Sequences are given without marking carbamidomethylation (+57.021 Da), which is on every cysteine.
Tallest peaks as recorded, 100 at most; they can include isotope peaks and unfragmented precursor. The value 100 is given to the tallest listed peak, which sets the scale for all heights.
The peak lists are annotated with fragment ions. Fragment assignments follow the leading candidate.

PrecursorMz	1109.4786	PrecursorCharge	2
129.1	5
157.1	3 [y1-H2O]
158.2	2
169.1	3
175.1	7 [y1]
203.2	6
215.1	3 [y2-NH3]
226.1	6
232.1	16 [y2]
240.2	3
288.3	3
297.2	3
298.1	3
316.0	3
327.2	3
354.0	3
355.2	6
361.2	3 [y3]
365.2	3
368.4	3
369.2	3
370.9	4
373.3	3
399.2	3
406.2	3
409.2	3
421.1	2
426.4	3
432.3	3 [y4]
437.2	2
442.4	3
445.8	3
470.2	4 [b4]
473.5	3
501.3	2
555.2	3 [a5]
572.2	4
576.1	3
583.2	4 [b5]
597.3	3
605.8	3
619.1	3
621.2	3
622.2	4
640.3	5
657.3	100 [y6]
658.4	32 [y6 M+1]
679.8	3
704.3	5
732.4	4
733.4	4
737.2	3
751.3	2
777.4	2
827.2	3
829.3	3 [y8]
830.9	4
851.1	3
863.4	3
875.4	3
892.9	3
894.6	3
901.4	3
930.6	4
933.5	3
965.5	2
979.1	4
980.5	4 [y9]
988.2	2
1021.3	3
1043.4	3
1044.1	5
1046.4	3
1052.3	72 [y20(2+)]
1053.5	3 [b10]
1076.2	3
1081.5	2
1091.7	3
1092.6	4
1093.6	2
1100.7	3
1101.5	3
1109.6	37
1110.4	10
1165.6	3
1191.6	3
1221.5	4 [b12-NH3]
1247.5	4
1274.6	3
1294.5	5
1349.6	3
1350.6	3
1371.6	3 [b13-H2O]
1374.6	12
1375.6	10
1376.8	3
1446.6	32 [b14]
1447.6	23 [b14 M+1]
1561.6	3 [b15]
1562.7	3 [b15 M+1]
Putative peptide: DPQELLEGGNQGEGDPQAEGR + a sodium ion in place of a proton (+21.982 Da) (site open)
P(correct): 90%
Protein match: Protein phosphatase 1F (PPM1F, P49593) | Protein positions: 415-435 | Neutral mass: 2216.943 Da

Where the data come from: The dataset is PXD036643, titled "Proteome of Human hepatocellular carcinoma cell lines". Species: Homo sapiens. Experimental condition: run type: fraction series; strain: HCCLM3; material: cultured cells; health: hepatocellular carcinoma; medium: DMEM with 10% fetal bovine serum; extract: whole-cell lysate tryptic peptides, high-pH reversed-phase fractionated; fraction: 1. enzyme=trypsin. The instrument in this experiment was Q Exactive HF; ions were fragmented by HCD. Low-resolution MS/MS; allow 0.5 m/z on fragment masses.